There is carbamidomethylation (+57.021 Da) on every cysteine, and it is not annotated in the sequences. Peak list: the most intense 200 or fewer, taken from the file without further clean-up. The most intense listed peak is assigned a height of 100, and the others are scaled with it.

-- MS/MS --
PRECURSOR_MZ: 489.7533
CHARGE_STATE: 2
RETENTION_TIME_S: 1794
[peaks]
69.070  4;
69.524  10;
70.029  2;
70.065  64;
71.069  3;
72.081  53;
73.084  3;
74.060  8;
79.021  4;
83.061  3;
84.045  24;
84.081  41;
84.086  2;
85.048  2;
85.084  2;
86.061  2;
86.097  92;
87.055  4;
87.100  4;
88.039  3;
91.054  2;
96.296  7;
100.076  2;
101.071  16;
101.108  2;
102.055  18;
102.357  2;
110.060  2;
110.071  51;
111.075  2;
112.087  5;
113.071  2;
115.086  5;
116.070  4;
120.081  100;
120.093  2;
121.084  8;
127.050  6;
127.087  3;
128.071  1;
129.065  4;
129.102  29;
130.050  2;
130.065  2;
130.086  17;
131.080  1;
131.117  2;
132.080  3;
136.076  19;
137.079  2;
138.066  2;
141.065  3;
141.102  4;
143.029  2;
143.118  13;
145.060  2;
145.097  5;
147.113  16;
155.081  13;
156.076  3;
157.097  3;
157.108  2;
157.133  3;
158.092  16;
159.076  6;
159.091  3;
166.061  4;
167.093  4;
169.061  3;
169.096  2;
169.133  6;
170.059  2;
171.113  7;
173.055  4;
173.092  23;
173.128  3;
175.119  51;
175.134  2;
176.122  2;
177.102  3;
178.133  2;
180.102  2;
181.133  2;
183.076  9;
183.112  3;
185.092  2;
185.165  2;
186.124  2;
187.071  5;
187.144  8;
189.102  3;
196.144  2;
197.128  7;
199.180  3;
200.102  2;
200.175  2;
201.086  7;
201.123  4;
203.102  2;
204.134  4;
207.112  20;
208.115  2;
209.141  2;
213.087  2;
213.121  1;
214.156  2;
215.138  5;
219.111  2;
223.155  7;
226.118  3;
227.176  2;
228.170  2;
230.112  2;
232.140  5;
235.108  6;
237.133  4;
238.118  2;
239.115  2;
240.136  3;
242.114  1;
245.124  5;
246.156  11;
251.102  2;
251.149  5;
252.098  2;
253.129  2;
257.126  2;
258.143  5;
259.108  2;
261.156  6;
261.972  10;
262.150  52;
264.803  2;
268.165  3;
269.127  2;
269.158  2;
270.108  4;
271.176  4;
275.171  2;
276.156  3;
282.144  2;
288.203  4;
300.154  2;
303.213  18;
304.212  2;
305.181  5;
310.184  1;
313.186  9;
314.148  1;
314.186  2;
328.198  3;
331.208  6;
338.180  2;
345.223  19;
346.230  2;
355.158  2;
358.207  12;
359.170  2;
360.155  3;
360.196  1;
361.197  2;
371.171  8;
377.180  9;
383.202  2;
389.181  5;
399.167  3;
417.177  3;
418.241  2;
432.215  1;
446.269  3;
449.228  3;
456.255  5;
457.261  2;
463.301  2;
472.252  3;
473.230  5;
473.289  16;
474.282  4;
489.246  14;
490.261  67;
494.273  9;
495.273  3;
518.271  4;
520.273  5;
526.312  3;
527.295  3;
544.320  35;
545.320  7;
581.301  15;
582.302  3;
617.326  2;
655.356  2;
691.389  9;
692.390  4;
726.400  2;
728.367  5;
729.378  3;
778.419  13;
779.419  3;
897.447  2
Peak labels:
84.045: E-H2O immonium
85.048: E-H2O immonium+i
86.097: L/I immonium
87.100: L/I immonium+i
101.071: Q immonium
102.055: a(1)
112.087: R-NH3 immonium
120.081: F immonium
121.084: F immonium+i
157.108: y(1)-H2O
158.092: y(1)-NH3
173.092: a(2)
175.119: y(1)
176.122: y(1)+i
183.076: b(2)-H2O
201.086: b(2)
257.126: internal AQG
270.108: b(3)-H2O
271.176: y(2)-NH3
288.203: y(2)
328.198: y(3)-NH3
345.223: y(3)
346.230: y(3)+i
377.180: internal ASFA
417.177: b(4)-H2O
456.255: y(4)-NH3
457.261: y(4)-NH3+i
527.295: y(5)-NH3
544.320: y(5)
545.320: y(5)+i
691.389: y(6)
692.390: y(6)+i
778.419: y(7)
779.419: y(7)+i
First choice: EASFAQGLR
Certainty: near certain, 99%
Elemental formula: C42H67N13O14 | Mass error: -1.0 ppm | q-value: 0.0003 | Source protein: HTH-type transcriptional regulator UidR (uidR, P0ACT8) | Protein positions: 178-186 | Order not shown by the fragments: E1-A2, A5-Q6

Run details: Derived from Escherichia coli. Protease used: trypsin. The spectra come from Q Exactive, and fragmentation was by HCD.